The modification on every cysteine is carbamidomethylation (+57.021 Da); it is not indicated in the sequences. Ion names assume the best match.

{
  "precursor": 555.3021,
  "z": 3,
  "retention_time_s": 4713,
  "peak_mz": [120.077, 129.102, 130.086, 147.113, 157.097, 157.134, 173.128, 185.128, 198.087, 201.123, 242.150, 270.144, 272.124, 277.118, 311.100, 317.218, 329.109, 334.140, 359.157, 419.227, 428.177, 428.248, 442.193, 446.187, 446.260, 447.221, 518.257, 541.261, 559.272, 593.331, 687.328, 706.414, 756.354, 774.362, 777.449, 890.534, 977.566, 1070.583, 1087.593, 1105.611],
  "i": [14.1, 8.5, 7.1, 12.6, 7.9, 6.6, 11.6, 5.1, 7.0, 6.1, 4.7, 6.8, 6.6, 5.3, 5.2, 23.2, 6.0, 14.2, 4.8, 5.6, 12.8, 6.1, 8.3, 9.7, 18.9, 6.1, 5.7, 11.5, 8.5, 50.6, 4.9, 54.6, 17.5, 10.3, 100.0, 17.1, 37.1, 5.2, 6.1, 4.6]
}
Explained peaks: y1+ = 147.113, y3+ = 317.218, y4+ = 446.260, y5+ = 593.331, y6+ = 706.414, y7+ = 777.449, y8+ = 890.534, y9+ = 977.566, b2+ = 157.097, b3+ = 272.124, b4+ = 359.157, b5+ = 446.187, b6+ = 559.272, b7+ = 687.328, b8+ = 774.362, y1-NH3+ = 130.086, y4-H2O+ = 428.248, b5-H2O+ = 428.177, b6-H2O+ = 541.261, b8-H2O+ = 756.354, a2+ = 129.102, internal LA-CO = 157.134, internal SI-CO = 173.128, internal LA = 185.128, internal SI = 201.123, internal IQ = 242.150, internal FE = 277.118, internal FEG = 334.140, internal LFEG = 447.221
Candidate sequences:
* VGDSSIQSLALFEGIK 99%
PTMs: none; Precursor error: +1.0 ppm; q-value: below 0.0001; Protein match: Rhodanese domain-containing protein (SMACR_06896, A0A8S8ZRY5); Organism: Sordaria macrospora; Residues whose order the peaks leave open: V1-G2, G14-I15

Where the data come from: The sample originates from Sordaria macrospora. Experimental condition: strain: R19027 (wild type); genotype: wild type; genome: PRJNA391581; material: mycelium; time: 7 days; medium: BMM liquid medium; method: trypsin digestion, pH 8. Digestion of the proteins employed trypsin.